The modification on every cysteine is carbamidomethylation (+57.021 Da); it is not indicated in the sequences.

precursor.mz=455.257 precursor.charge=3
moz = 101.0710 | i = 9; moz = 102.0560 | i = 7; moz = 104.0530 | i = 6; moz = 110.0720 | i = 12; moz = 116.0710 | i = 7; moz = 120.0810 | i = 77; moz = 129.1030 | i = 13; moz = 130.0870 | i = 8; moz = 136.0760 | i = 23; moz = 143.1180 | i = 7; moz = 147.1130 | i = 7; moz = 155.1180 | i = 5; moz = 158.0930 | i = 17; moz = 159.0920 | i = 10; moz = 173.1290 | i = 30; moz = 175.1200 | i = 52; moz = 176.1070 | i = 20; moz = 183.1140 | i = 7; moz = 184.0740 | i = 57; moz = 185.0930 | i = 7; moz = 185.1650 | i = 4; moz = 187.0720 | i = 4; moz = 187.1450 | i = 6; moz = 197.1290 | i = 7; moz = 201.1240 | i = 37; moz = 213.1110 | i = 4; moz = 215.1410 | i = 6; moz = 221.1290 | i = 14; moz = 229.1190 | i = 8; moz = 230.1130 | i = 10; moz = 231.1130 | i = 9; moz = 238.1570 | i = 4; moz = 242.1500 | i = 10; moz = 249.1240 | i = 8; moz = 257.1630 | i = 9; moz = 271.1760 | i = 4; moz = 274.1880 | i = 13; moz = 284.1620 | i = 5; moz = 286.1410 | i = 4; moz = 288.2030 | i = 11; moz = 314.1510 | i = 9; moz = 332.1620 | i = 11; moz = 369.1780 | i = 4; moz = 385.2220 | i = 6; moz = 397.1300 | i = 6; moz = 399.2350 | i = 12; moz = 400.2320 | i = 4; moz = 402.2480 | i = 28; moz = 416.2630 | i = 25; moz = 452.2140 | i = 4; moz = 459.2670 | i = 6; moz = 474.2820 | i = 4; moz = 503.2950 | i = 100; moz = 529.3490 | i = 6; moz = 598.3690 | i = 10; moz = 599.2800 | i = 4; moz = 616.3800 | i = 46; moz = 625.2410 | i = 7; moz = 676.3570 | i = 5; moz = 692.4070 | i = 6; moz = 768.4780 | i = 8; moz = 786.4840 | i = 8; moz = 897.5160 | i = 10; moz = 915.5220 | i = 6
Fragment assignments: immonium Q 101.07; immonium E 102.06; immonium F 120.08; y1-NH3 158.09; internal-TV-CO 173.13; y1 175.12; internal-TV-H2O 183.11; internal-EG 187.07; internal-LT-CO 187.15; internal-LT-H2O 197.13; internal-TV 201.12; internal-LT 215.14; a2 221.13; internal-VE 229.12; internal-TQ 230.11; b2-H2O 231.11; b2 249.12; y2-NH3 257.16; y2 274.19; internal-VEG 286.14; b3-H2O 332.16; y3-NH3 385.22; y3 402.25; y4 503.30; y5-H2O 598.37; y5 616.38; y7-H2O 768.48; y7 786.48; y8-H2O 897.52; y8 915.52
Interpretation: FTTVEGLLTQVR [0.99]
PTMs: none
Elemental formula: C61H102N16O19
Calculated monoisotopic mass: 1362.7507 Da
Explained intensity: 63%
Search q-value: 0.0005
Source protein: Zinc finger protein zpr1 (NCU08507, Q7SC94)
Residues: 339-350
Organism: Neurospora crassa
Observed mass: 1362.749 Da
Stretches of unproven order: F1-T2, T3-V4, G6-L7

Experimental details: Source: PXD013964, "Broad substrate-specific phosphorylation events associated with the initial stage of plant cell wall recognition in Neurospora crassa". The specimen is from Neurospora crassa. Sample conditions: strain: FGSC 2489; genotype: wild type; medium: Vogel's salts, pre-grown on 2% sucrose; treatment: D-xylose; dose: 2 mM; time: 2 minute. Cleavage enzyme: trypsin. The instrument in this experiment was Q Exactive.